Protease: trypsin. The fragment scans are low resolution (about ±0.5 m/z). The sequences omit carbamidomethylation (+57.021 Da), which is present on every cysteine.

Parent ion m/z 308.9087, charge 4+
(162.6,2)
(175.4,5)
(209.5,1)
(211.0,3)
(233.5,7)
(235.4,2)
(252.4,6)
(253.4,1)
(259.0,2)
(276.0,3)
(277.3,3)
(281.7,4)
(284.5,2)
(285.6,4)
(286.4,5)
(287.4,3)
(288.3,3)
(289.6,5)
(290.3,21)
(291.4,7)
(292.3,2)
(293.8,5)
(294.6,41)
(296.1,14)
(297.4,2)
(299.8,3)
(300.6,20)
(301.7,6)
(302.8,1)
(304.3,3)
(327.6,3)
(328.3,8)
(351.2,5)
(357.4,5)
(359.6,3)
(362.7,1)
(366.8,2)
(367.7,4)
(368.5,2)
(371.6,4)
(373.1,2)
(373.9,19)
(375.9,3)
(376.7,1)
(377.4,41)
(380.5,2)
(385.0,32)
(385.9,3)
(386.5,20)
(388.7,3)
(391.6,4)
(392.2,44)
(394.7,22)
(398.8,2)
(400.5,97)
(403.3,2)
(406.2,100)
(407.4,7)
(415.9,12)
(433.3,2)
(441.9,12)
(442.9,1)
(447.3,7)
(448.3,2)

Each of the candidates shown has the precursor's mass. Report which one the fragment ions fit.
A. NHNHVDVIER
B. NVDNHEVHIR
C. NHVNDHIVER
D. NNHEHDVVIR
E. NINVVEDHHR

The answer is C, NHVNDHIVER. Matched b and y ions per candidate: 10 for A, 7 for B, 16 for C, 5 for D and 3 for E.

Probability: 99%
Peak identities: 351.2 [b3] | 373.9 [y9^3+] | 385.0 [y6^2+] | 403.3 [y3] | 415.9 [b7^2+] | 441.9 [y7^2+]